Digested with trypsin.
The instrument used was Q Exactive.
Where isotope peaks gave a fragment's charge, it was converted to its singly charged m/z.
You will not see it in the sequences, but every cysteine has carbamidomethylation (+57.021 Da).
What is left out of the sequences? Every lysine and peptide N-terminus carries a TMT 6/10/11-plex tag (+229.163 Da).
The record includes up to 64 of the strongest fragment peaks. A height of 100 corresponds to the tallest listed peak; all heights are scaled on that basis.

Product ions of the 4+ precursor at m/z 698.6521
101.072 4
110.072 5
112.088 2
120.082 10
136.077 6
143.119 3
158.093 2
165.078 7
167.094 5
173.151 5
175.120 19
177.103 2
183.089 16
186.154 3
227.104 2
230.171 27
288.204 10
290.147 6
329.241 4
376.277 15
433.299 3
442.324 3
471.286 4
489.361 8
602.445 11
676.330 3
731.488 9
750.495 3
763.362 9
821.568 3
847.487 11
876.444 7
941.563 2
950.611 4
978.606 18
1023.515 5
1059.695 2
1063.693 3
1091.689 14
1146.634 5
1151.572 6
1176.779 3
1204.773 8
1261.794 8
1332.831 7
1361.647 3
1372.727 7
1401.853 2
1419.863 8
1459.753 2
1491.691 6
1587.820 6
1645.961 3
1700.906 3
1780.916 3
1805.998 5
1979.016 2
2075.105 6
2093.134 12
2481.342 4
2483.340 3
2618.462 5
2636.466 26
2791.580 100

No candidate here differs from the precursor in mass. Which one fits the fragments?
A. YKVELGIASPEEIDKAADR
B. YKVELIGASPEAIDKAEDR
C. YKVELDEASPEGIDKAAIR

(B)
b and y ions with a match: 13 for A, 16 for B and 6 for C.

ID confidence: confident
Fragment assignments: 175.12 -> y1, 290.15 -> y2, 847.49 -> y5, 1146.63 -> y8, 1372.73 -> y10, 1459.75 -> y11, 1587.82 -> y13, 1700.91 -> y14, 750.50 -> b2, 978.61 -> b4, 1091.69 -> b5, 1204.77 -> b6, 1261.79 -> b7, 1332.83 -> b8, 1419.86 -> b9, 1645.96 -> b11, 158.09 -> y1-NH3, 1401.85 -> b9-H2O, 821.57 -> a3, 950.61 -> a4, 1063.69 -> a5, 1176.78 -> a6, 2791.58 -> precursor, 112.09 -> Imm-R-NH3, 136.08 -> Imm-Y, 230.17 -> tag ion